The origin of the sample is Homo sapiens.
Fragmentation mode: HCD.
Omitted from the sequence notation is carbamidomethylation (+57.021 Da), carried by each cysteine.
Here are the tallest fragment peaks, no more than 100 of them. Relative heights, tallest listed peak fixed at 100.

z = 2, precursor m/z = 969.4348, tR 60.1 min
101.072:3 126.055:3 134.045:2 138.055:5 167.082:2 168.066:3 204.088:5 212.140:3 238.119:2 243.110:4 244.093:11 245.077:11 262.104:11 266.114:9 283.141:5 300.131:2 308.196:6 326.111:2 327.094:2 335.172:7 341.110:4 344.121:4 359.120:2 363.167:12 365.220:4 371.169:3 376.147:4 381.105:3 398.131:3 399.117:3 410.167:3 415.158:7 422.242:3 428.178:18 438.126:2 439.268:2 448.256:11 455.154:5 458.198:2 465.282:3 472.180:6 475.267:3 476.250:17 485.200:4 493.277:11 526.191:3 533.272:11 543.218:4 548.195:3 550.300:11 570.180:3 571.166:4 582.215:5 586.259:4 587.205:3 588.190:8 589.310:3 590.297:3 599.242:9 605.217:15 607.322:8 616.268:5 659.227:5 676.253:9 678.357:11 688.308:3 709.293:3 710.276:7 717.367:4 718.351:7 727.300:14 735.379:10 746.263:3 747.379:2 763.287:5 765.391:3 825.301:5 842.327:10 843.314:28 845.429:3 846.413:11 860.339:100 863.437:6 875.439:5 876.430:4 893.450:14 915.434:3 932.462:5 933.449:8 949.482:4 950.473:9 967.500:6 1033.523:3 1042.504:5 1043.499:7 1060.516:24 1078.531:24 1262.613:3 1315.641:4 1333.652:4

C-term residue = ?
Aspartate (D).

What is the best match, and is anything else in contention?
1. QGPPLGGQQSQPSAGDGNQD, 0.99

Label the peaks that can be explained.
mz,ion
101.072,a1+
134.045,y1+
243.110,internal NQ
244.093,y2-H2O+
245.077,y2-NH3+
262.104,y2+
266.114,b3-NH3+
283.141,b3+
300.131,internal GNQ
308.196,internal PPL
344.121,internal GDGN
359.120,y3-NH3+
363.167,b4-NH3+
365.220,internal GPPL
371.169,internal GGQQ
376.147,y3+
415.158,y4-H2O+
422.242,internal PPLGG
428.178,internal PSAGD
465.282,a5+
475.267,b5-H2O+
476.250,b5-NH3+
485.200,internal PSAGDG
493.277,b5+
533.272,b6-NH3+
548.195,y5+
550.300,b6+
587.205,y6-H2O+
588.190,y6-NH3+
589.310,b7-H2O+
590.297,b7-NH3+
605.217,y6+
607.322,b7+
659.227,y7-NH3+
676.253,y7+
717.367,b8-H2O+
718.351,b8-NH3+
735.379,b8+
746.263,y8-NH3+
763.287,y8+
842.327,y9-H2O+
843.314,y9-NH3+
845.429,b9-H2O+
846.413,b9-NH3+
860.339,y9+
863.437,b9+
932.462,b10-H2O+
933.449,b10-NH3+
950.473,b10+
1060.516,b11-H2O+
1078.531,b11+
1262.613,b13+
1315.641,b14-H2O+
1333.652,b14+

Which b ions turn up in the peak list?
b3, b5, b6, b7, b8, b9, b10, b11, b13 and b14.

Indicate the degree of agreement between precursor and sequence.
The theoretical m/z is 969.4328, which gives an error of +2.0 ppm.